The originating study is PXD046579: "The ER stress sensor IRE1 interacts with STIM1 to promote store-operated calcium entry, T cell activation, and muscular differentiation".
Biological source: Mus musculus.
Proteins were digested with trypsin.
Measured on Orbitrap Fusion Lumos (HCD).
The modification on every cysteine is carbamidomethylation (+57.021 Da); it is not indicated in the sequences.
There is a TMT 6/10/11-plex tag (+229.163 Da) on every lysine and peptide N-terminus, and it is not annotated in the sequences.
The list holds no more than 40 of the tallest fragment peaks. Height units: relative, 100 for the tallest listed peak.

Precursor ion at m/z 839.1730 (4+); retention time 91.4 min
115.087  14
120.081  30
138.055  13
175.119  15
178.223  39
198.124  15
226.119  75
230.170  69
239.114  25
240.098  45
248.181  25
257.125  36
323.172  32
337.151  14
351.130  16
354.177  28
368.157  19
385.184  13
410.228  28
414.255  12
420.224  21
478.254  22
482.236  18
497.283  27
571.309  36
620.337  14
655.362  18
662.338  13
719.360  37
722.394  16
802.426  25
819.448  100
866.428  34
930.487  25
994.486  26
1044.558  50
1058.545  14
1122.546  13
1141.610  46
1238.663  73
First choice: M[+15.9949]TPSGFQQQQQQPQQQPPPQPPQPQPR
Confidence: near certain
Modifications: oxidation on M1; Formula: C142[13C]4H226N43[15N]O45S; Calculated monoisotopic mass: 3352.6574 Da; Precursor mass error: +1.6 ppm; Explained intensity: 81%; Bond coverage: 13 of 26; Protein: Myocyte-specific enhancer factor 2A (Mef2a, Q60929); Organism: Mus musculus; Residues the ladder does not order: M1-T2, P3-S4, Q9-Q16, P19-Q20, P22-Q23, P24-P26
Assigned peaks: {"175.119": "y1", "497.283": "y4", "722.394": "y6", "819.448": "y7", "410.228": "y7^2+", "1044.558": "y9", "1141.610": "y10", "571.309": "y10^2+", "1238.663": "y11", "478.254": "b2", "662.338": "b4", "719.360": "b5", "866.428": "b6", "994.486": "b7", "1122.546": "b8", "802.426": "y7-17", "930.487": "y8-17", "414.255": "b2-64", "655.362": "b5-64", "1058.545": "b8-64", "198.124": "int(QP-28)", "226.119": "int(QP)", "257.125": "int(QQ)", "323.172": "int(QPP)", "354.177": "int(QQP)", "385.184": "int(QQQ)", "420.224": "int(QPPP)", "482.236": "int(QQQP)", "120.081": "Imm-F", "230.170": "intact tag"}